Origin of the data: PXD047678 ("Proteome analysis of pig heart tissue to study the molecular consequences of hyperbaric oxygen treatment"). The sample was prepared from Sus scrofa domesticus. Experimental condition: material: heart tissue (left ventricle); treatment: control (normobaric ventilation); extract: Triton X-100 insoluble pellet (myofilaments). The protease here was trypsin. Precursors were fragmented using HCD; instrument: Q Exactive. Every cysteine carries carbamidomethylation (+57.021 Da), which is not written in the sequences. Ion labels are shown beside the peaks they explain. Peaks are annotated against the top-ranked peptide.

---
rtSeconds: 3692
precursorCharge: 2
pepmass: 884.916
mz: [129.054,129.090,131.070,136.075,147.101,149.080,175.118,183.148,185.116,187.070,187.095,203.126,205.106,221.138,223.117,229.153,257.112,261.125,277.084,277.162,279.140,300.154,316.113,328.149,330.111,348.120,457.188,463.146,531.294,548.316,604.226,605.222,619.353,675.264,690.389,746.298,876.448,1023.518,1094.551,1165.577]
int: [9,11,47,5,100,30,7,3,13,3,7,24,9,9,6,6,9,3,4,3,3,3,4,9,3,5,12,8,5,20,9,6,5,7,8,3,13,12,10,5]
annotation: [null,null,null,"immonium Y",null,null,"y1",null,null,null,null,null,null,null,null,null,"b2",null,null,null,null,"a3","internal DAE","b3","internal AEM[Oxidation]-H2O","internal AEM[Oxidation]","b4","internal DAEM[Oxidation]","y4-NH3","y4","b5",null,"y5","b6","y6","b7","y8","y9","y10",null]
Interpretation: [Acetyl]-VDAEM[Oxidation]AAFGEAAPYLR (high)
Modified residues: acetylation on the N-terminus and oxidation on M5; Chemical formula: C78H117N19O26S; Cleavages seen: 11 of 15; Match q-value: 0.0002; Neutral mass: 1767.817 Da